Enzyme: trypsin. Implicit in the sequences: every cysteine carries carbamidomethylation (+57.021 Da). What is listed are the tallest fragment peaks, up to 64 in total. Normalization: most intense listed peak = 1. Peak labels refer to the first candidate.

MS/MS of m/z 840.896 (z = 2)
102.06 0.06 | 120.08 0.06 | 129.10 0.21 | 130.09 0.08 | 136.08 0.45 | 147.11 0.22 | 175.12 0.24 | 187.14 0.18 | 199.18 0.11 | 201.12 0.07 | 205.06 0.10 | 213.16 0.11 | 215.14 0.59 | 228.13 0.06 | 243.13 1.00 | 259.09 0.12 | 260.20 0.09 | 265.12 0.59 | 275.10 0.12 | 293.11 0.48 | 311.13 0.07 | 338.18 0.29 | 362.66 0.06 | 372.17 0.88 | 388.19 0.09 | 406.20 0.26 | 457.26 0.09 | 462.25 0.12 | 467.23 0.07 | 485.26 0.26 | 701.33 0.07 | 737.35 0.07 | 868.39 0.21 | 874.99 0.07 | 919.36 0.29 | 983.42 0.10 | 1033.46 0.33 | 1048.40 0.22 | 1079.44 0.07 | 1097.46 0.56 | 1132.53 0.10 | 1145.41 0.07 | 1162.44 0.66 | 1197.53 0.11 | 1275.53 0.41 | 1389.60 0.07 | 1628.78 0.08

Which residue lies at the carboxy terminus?
The residue is lysine (K).

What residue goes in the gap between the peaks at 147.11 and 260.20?
A difference of 113.09 is observed; it matches leucine or isoleucine (L/I), residue mass 113.08.

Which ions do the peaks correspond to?
147.11 → y1
260.20 → y2
462.25 → y4
737.35 → y6
868.39 → y7
983.42 → y8
1097.46 → y9
243.13 → b2
372.17 → b3
485.26 → b4
129.10 → y1-H2O
130.09 → y1-NH3
1033.46 → y9-CH4SO
1079.44 → y9-H2O
1132.53 → y10-CH4SO
215.14 → a2
457.26 → a4
213.16 → internal-LV
259.09 → internal-EE
102.06 → imm(E)

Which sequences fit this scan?
LEELVNDMM(+15.99)QSDLK
Match confidence: very likely, 90%
Other candidates: LEELVNDM(+15.99)MQSDLK, long shot, 5%

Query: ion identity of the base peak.
m/z 243.13 is due to b2, that is, the first 2 residues (LE), charge 1+.

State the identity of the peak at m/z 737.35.
That peak, m/z 737.35, is y6: the last 6 residues (MQSDLK), charge 1+.

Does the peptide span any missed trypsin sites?
None.